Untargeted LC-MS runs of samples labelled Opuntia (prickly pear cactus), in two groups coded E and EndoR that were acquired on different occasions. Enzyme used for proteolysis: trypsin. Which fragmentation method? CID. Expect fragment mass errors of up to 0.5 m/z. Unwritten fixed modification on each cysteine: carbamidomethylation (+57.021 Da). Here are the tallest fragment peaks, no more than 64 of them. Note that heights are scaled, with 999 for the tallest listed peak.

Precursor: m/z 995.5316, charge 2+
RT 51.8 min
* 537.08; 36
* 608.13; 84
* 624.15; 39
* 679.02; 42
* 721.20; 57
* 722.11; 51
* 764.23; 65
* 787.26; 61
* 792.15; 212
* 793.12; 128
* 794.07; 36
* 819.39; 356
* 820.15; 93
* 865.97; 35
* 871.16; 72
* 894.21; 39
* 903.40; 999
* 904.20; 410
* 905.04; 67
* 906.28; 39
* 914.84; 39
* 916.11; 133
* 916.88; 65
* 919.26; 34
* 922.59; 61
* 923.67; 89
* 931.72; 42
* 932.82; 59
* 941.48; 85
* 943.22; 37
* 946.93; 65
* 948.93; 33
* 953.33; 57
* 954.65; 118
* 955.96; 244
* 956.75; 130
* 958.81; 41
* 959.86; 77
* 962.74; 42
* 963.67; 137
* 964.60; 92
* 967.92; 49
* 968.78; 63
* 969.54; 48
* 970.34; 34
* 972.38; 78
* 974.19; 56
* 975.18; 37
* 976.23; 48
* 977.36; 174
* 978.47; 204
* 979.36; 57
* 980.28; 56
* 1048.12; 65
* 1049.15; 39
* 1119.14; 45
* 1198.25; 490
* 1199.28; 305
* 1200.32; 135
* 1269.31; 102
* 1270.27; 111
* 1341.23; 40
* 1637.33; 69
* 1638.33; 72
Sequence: ALPAPAEAAPETPAAAETALK
Assignment confidence: 90%
Modified residues: none | Chemical formula: C88H144N22O30 | Calculated monoisotopic mass: 1989.0419 Da | Explained intensity: 42% | Backbone bonds with an ion: 7 of 20 | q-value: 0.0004 | Residues whose order the peaks leave open: P3-A4, P5-A8, P10-E11, P13-K21
Peak assignments:
* 537.08; 36 = none
* 608.13; 84 = none
* 624.15; 39 = none
* 679.02; 42 = none
* 721.20; 57 = b8
* 722.11; 51 = none
* 764.23; 65 = a9
* 787.26; 61 = none
* 792.15; 212 = b9
* 793.12; 128 = b9 13C
* 794.07; 36 = none
* 819.39; 356 = y17²⁺
* 820.15; 93 = none
* 865.97; 35 = none
* 871.16; 72 = none
* 894.21; 39 = none
* 903.40; 999 = y19²⁺
* 904.20; 410 = none
* 905.04; 67 = none
* 906.28; 39 = none
* 914.84; 39 = none
* 916.11; 133 = none
* 916.88; 65 = none
* 919.26; 34 = none
* 922.59; 61 = none
* 923.67; 89 = none
* 931.72; 42 = none
* 932.82; 59 = none
* 941.48; 85 = none
* 943.22; 37 = none
* 946.93; 65 = none
* 948.93; 33 = none
* 953.33; 57 = none
* 954.65; 118 = none
* 955.96; 244 = none
* 956.75; 130 = none
* 958.81; 41 = none
* 959.86; 77 = y20²⁺
* 962.74; 42 = none
* 963.67; 137 = none
* 964.60; 92 = none
* 967.92; 49 = none
* 968.78; 63 = none
* 969.54; 48 = none
* 970.34; 34 = none
* 972.38; 78 = y10
* 974.19; 56 = none
* 975.18; 37 = none
* 976.23; 48 = none
* 977.36; 174 = none
* 978.47; 204 = none
* 979.36; 57 = none
* 980.28; 56 = none
* 1048.12; 65 = none
* 1049.15; 39 = none
* 1119.14; 45 = b12
* 1198.25; 490 = y12
* 1199.28; 305 = y12 13C
* 1200.32; 135 = none
* 1269.31; 102 = y13
* 1270.27; 111 = none
* 1341.23; 40 = none
* 1637.33; 69 = none
* 1638.33; 72 = none